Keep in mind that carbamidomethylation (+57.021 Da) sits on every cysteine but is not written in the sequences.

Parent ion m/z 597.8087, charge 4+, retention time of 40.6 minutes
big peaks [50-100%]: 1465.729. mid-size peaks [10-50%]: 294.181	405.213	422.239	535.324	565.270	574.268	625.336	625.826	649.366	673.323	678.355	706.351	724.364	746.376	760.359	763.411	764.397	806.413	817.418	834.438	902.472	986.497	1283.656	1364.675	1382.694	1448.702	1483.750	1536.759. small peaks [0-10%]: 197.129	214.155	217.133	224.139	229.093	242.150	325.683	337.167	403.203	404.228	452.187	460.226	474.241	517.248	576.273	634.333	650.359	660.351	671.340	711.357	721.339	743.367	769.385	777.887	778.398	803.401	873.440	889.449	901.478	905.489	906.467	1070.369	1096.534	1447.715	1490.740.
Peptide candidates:
* QLKVEKPQGSGDDTAANNIQFK, probability 0.90
Mass error: -1.0 ppm
Matched intensity: 52%
Bonds covered: 10 of 21
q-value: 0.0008
Protein match: Vitelline membrane outer layer protein 1-like (LOC113060436, A0A6P6LNU0)
Position in protein: 131-152
Observed mass: 2387.206 Da
Explained peaks: [(214.155, "a2"), (224.139, "b2-18"), (229.093, "internal-NN"), (242.150, "b2"), (294.181, "y2"), (404.228, "y3-18"), (405.213, "y3-17"), (422.239, "y3"), (535.324, "y4"), (625.336, "b12-18^2"), (625.826, "b12-17^2"), (634.333, "b12^2"), (649.366, "y5"), (746.376, "y6-17"), (763.411, "y6"), (769.385, "b15-17^2"), (777.887, "b15^2"), (817.418, "y7-17"), (834.438, "y7"), (905.489, "y8"), (1364.675, "b13-18"), (1382.694, "b13"), (1465.729, "b14-18"), (1483.750, "b14"), (1536.759, "b15-18")]

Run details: organism=Carassius carassius. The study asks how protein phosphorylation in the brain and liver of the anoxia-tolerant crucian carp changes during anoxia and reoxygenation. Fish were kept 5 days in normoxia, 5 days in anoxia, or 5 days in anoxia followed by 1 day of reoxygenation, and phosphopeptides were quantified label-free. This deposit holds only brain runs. Recorded for this sample: material: brain; extract: phosphopeptides (TiO2 enrichment). Proteins were digested with trypsin. Data acquired on Q Exactive.